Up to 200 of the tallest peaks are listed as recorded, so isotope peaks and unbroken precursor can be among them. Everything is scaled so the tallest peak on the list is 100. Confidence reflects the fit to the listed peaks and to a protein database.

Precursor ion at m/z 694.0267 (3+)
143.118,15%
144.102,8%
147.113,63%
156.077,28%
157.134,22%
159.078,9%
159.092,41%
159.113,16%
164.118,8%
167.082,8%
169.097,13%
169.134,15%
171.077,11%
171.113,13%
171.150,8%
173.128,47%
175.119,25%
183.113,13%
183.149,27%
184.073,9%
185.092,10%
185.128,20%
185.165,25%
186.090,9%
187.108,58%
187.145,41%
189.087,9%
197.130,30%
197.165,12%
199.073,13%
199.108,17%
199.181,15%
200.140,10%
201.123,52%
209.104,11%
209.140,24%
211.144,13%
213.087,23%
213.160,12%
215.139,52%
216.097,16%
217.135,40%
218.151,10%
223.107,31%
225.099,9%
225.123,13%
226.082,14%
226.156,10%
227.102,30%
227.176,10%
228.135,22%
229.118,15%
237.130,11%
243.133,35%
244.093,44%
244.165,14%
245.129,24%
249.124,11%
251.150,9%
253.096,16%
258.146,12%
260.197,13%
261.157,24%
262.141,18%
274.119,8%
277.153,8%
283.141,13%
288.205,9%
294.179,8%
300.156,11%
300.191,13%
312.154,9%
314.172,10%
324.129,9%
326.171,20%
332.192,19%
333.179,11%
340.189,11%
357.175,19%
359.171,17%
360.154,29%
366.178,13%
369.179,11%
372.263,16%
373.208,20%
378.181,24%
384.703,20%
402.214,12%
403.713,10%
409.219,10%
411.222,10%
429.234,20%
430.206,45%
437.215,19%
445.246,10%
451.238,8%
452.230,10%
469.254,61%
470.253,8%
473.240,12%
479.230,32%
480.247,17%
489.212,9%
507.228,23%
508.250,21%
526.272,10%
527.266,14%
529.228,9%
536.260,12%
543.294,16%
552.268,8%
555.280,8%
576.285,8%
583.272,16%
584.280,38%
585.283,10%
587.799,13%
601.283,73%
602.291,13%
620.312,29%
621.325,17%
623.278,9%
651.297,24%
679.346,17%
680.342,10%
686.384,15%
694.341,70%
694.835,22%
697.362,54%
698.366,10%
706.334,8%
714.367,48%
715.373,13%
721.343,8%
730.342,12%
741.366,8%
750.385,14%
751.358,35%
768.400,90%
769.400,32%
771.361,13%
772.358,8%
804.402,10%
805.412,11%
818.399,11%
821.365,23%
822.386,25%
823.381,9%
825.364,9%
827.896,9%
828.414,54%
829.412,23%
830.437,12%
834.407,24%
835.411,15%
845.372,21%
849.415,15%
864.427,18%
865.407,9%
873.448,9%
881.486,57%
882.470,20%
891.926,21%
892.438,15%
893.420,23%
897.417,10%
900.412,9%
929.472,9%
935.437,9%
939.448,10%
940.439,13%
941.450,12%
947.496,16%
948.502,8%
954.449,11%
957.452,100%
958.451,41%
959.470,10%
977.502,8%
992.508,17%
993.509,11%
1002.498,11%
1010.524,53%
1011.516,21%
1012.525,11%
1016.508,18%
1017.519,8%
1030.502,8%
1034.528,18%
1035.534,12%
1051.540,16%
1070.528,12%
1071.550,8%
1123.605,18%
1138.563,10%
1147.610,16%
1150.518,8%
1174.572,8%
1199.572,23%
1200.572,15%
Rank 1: K(+58.01)LEGDINELEIALDHANK
Reliability: leaning
Other candidates: nothing close
Assignments:
b8+: 957.452
y7+: 768.400
b5+: 601.283
y1+: 147.113
y4+: 469.254
y8+: 881.486
y6+: 697.362
b7+: 828.414
y9+: 1010.524
b6+: 714.367
b8+ isotope: 958.451
y5+: 584.280
y7+ isotope: 769.400
b8++: 479.230
y2+: 261.157
b10+: 1199.572
b7+ isotope: 829.412
y7++: 384.703
b3+: 429.234
internal-INE: 357.175
y3+: 332.192
internal-ALDH: 437.215
y10+: 1123.605
y6-H2O+: 679.346
y9-H2O+: 992.508
b5-H2O+: 583.272
a1+: 159.113
b10+ isotope: 1200.572
y7-H2O+: 750.385
b5+ isotope: 602.291
b6+ isotope: 715.373
internal-LDH: 366.178
b2+: 300.191
b9+: 1070.528
y9-H2O+ isotope: 993.509
internal-LEG: 300.156
y6+ isotope: 698.366
b3-H2O+: 411.222
y5+ isotope: 585.283
b8-H2O+: 939.448
y4-NH3+: 452.230
internal-EIA: 314.172
internal-DHA: 324.129
y4-H2O+: 451.238

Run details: The study covers Caenorhabditis elegans and Homo sapiens. The protein sample was treated with trypsin for digestion. The measurements used Q Exactive HF as the mass spectrometer and HCD for fragmentation.